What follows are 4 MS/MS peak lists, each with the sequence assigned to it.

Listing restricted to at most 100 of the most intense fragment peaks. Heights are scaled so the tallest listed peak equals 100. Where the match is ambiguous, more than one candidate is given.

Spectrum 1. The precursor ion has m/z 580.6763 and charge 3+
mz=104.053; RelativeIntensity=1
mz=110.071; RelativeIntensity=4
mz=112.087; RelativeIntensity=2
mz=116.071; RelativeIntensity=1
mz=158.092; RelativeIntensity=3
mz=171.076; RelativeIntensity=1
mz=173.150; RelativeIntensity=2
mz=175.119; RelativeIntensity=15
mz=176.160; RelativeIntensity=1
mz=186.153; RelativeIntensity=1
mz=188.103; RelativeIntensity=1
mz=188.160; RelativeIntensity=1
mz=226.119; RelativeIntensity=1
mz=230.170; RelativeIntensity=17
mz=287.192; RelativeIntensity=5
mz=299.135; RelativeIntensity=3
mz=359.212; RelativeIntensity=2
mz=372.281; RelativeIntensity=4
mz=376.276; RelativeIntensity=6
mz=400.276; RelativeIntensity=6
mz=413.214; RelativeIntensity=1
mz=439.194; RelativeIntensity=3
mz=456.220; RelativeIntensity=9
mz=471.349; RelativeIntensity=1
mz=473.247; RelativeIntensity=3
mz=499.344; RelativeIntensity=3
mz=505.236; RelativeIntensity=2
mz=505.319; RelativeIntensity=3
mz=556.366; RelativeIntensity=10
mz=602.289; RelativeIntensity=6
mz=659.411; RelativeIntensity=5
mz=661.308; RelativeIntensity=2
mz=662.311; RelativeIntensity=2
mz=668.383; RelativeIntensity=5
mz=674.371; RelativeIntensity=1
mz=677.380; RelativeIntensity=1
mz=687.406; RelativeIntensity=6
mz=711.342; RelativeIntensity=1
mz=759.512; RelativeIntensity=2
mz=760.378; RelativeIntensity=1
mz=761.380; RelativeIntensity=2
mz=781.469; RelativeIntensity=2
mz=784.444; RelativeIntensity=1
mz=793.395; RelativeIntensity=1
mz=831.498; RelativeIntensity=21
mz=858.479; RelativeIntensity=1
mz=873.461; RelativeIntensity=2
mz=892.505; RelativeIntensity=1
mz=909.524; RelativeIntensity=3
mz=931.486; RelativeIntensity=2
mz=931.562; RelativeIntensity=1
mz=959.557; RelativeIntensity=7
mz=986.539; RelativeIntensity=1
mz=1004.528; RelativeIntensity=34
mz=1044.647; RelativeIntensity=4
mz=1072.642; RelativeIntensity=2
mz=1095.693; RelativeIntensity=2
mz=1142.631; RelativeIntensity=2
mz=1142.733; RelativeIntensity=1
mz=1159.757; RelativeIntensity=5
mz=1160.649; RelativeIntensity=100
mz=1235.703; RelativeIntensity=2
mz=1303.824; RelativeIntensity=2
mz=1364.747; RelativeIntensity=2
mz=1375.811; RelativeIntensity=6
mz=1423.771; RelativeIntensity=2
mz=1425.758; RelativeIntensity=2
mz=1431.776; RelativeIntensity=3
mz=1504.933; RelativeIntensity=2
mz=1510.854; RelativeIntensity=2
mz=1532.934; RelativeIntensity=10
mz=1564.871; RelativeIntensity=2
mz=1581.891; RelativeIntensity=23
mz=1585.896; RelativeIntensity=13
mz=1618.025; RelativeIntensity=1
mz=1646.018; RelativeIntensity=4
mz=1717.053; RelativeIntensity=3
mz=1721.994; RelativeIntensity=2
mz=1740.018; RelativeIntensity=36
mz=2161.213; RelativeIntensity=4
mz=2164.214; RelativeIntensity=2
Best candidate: [TMT6plex]-EK[TMT6plex]DQIYEK[TMT6plex]
Posterior probability: 0.90
Not ruled out: none
Assigned peaks: 376.276 (y1), 505.319 (y2), 668.383 (y3), 781.469 (y4), 909.524 (y5), 359.212 (b1), 831.498 (b3), 959.557 (b4), 1072.642 (b5), 1235.703 (b6), 1364.747 (b7), 892.505 (y5-NH3), 931.562 (a4), 1044.647 (a5), 1740.018 (precursor), 230.170 (intact tag)

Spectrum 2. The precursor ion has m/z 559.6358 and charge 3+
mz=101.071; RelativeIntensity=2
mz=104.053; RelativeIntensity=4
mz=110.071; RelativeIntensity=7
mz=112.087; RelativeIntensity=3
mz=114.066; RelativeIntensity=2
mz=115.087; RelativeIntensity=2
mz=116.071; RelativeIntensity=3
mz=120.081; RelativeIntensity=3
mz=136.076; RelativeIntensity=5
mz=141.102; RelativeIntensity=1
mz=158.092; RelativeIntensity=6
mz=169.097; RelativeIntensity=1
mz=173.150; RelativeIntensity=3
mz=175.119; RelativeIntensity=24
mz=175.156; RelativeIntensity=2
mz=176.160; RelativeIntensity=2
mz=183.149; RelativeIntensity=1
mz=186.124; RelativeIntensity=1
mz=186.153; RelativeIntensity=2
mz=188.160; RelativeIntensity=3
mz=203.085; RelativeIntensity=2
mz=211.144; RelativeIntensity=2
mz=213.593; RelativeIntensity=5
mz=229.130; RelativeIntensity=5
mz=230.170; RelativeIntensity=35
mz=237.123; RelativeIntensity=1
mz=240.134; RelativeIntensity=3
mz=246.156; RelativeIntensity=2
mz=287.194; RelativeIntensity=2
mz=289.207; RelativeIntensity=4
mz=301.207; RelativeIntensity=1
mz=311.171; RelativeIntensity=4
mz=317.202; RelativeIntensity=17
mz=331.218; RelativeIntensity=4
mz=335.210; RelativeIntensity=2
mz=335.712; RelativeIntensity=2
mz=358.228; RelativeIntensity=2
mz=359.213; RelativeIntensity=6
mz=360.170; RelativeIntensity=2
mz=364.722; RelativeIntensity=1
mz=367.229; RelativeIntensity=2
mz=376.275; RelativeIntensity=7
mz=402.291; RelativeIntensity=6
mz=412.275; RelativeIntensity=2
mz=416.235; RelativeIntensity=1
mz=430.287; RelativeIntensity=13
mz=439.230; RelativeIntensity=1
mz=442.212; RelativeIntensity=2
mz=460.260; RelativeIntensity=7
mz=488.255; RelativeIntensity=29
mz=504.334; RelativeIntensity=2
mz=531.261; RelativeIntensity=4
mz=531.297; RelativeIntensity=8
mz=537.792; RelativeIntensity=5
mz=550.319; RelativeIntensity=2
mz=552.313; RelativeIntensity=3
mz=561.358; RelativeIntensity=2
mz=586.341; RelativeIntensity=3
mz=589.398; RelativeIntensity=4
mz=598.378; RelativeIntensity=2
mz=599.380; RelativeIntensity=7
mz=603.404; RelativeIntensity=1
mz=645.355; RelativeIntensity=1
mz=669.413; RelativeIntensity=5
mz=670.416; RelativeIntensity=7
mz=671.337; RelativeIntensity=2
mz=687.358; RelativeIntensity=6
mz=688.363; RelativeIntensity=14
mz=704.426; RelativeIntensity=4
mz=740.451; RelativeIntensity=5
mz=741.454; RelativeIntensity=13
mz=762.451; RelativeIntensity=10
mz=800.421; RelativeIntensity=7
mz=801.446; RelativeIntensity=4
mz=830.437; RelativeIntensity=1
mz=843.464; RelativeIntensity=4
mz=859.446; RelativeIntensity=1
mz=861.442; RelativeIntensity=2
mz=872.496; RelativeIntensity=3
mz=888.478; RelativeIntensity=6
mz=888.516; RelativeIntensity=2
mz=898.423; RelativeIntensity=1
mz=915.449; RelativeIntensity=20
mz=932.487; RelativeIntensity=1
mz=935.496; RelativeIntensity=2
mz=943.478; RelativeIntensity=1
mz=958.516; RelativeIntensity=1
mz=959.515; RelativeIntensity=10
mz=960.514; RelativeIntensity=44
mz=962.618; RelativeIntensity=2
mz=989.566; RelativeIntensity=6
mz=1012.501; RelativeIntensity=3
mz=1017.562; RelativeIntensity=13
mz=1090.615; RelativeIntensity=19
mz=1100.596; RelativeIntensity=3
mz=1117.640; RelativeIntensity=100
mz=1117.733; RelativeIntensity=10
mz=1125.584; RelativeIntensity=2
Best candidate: [TMT6plex]-RQNGDDPLLTYR
Posterior probability: 0.85
Not ruled out: none
Assigned peaks: 175.119 (y1), 439.230 (y3), 552.313 (y4), 762.451 (y6), 800.421 (b5), 915.449 (b6), 1012.501 (b7), 1125.584 (b8), 158.092 (y1-NH3), 898.423 (b6-NH3), 101.071 (immonium Q), 112.087 (immonium R-NH3), 136.076 (immonium Y), 230.170 (intact tag)

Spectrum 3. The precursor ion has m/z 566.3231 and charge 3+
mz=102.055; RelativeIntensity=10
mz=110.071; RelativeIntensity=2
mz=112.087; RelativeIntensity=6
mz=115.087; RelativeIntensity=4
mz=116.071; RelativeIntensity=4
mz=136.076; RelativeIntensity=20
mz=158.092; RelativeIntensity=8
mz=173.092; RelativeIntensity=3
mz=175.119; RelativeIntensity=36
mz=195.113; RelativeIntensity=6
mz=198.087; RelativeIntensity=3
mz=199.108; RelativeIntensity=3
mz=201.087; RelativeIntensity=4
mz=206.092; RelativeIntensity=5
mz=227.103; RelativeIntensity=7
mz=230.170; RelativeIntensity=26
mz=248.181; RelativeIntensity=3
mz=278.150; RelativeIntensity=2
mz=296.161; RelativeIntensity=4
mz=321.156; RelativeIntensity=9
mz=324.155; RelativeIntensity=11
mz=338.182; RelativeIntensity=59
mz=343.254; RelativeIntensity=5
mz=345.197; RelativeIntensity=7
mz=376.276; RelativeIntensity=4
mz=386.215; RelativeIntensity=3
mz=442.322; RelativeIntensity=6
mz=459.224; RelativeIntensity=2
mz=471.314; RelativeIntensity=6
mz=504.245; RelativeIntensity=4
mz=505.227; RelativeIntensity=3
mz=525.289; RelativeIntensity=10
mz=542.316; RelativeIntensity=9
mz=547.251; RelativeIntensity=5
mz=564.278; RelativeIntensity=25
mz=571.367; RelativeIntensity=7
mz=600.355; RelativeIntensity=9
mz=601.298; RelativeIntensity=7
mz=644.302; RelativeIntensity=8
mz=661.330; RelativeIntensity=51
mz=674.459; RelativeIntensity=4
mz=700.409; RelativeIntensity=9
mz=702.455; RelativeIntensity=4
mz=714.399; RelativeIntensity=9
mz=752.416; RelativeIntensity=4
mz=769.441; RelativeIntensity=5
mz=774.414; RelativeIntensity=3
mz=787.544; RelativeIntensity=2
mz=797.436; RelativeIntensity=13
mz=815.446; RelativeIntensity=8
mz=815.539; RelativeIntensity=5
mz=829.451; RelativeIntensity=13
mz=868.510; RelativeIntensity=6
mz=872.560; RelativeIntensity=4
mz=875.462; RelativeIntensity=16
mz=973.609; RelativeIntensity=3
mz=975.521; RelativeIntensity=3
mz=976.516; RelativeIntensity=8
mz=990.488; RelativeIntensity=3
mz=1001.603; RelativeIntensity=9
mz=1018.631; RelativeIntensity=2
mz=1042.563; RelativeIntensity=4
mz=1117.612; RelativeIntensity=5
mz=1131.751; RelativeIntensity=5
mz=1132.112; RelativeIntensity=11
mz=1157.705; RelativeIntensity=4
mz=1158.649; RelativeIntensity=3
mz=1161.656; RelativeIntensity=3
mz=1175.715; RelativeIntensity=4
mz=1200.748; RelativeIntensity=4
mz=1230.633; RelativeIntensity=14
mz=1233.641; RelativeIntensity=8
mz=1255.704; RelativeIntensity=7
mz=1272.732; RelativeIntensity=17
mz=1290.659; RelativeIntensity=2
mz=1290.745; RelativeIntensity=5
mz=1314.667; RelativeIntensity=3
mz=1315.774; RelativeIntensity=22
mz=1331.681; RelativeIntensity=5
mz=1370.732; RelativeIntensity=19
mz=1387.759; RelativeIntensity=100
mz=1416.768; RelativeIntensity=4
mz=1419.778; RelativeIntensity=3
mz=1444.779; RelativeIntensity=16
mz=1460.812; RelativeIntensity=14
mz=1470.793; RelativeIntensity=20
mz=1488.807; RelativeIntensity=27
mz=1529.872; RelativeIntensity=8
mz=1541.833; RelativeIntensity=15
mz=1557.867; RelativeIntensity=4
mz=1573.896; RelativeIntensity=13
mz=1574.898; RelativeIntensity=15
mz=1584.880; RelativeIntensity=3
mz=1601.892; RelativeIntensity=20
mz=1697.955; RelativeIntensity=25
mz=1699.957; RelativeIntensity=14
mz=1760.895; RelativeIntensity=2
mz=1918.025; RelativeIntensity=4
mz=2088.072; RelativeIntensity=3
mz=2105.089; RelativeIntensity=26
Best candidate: [TMT6plex]-LVEEEVNIPNRR
Posterior probability: 0.90
Not ruled out: none
Assigned peaks: 175.119 (y1), 542.316 (y4), 769.441 (y6), 868.510 (y7), 343.254 (b1), 442.322 (b2), 571.367 (b3), 700.409 (b4), 829.451 (b5), 1042.563 (b7), 158.092 (y1-NH3), 525.289 (y4-NH3), 752.416 (y6-NH3), 102.055 (immonium E), 112.087 (immonium R-NH3), 230.170 (intact tag)

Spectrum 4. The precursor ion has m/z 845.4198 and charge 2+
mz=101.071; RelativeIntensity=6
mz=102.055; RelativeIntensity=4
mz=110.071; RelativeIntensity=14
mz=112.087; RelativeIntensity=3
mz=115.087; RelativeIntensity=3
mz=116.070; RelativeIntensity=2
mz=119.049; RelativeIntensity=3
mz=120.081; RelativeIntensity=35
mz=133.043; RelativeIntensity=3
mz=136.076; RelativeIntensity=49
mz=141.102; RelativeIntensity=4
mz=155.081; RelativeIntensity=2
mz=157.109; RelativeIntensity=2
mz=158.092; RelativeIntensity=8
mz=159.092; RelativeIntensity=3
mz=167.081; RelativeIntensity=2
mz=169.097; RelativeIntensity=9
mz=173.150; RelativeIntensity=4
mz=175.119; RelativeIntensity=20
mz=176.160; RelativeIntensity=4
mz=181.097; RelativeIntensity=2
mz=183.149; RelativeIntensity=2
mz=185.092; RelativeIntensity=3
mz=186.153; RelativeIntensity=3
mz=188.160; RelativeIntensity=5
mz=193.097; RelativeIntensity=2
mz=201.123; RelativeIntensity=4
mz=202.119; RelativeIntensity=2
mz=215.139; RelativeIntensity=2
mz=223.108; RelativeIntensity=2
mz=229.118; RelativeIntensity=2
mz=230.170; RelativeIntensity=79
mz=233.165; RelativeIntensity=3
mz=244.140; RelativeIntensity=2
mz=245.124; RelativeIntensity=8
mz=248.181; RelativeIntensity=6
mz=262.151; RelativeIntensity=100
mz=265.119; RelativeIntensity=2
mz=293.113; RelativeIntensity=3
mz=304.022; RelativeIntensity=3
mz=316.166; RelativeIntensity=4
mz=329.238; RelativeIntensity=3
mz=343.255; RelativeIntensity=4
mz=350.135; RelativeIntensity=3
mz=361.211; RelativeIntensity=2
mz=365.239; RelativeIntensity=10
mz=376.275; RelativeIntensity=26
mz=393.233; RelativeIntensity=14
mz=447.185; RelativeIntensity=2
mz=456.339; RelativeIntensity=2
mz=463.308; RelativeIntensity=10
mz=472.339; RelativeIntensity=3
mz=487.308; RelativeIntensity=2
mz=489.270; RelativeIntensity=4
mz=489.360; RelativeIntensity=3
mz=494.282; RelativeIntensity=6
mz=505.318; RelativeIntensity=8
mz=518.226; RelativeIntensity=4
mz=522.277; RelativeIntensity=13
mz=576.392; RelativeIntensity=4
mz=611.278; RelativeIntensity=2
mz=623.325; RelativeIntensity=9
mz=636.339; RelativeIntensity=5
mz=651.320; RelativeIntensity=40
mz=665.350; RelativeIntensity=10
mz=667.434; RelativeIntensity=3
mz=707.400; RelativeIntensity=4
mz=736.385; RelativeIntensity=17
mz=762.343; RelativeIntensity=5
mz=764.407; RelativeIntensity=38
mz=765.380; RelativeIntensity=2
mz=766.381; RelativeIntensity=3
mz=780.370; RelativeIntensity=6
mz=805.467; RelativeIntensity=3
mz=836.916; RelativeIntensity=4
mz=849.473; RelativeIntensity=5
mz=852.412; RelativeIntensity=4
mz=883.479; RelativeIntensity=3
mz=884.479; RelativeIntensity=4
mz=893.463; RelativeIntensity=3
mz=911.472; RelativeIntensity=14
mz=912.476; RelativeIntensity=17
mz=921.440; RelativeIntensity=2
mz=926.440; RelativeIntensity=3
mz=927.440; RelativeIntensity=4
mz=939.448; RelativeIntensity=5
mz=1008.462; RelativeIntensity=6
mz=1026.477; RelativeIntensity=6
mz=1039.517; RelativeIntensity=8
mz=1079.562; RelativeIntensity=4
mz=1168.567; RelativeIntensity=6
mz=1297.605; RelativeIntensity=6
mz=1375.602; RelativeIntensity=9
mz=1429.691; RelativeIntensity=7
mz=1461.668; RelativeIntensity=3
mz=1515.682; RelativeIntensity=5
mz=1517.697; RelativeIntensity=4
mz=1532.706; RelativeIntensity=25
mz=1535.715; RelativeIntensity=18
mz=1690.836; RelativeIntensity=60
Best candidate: [TMT6plex]-YEELFPAFSDSR
Posterior probability: 0.99
Not ruled out: none
Assigned peaks: 175.119 (y1), 262.151 (y2), 611.278 (y5), 926.440 (y8), 1039.517 (y9), 1168.567 (y10), 1297.605 (y11), 393.233 (b1), 522.277 (b2), 651.320 (b3), 764.407 (b4), 911.472 (b5), 1079.562 (b7), 157.109 (y1-H2O), 158.092 (y1-NH3), 244.140 (y2-H2O), 245.124 (y2-NH3), 447.185 (y4-NH3), 762.343 (y7-NH3), 893.463 (b5-H2O), 365.239 (a1), 494.282 (a2), 623.325 (a3), 883.479 (a5), 141.102 (int(PA-CO)), 169.097 (int(PA)), 316.166 (int(FPA)), 350.135 (int(FSD)), 518.226 (int(PAFSD)), 102.055 (immonium E), 112.087 (immonium R-NH3), 120.081 (immonium F), 136.076 (immonium Y), 230.170 (intact tag), 884.479 (a5 M+1)

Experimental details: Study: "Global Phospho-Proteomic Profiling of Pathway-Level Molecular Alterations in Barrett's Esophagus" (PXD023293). In terms of species, the sample is from Homo sapiens. Digested with trypsin. The instrument used was Q Exactive HF-X. The software merged each recognised isotope cluster into one peak at charge 1.